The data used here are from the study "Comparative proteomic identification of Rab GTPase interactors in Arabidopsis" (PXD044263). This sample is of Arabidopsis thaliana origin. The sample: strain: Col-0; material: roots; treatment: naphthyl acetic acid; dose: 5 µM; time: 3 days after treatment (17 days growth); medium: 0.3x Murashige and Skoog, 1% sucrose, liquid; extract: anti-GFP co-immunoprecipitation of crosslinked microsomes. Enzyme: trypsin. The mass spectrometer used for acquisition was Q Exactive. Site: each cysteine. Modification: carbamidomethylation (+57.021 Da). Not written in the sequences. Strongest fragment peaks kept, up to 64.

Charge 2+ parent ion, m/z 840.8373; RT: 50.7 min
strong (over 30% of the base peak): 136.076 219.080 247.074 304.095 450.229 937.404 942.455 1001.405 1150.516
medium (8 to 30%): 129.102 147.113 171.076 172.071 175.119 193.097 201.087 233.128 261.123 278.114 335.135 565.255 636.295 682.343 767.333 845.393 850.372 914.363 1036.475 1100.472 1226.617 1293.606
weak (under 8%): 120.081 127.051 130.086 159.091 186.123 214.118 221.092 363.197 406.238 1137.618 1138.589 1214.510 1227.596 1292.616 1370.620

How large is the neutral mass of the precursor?
The m/z less the proton mass (1.00728), all multiplied by 2, is 1679.660 Da.

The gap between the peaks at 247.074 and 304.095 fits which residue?
Between the peaks lies a gap of 57.021, matching glycine (G), for which the residue mass is 57.021.

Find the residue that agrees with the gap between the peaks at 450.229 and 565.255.
With a residue mass of 115.027, aspartate (D) matches the gap of 115.026.

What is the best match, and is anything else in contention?
DMGYNVSM[Oxidation]MADSTSR
ID confidence: secure, 98%

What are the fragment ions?
937.404 is y9-CH4SO; 450.229 is y4; 136.076 is immonium Y; 304.095 is b3; 219.080 is a2; 1001.405 is y9; 1150.516 is y11-CH4SO; 247.074 is b2; 767.333 is y7; 1036.475 is y10-CH4SO; 636.295 is y6; 565.255 is y5; 193.097 is GY-CO internal; 850.372 is y8-CH4SO; 175.119 is y1; 335.135 is GYN internal; 914.363 is y8; 278.114 is YN internal; 1100.472 is y10; 186.123 is NV-CO internal; 221.092 is GY internal; 1214.510 is y11; 363.197 is y3; 214.118 is NV internal

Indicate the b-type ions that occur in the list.
b2 and b3.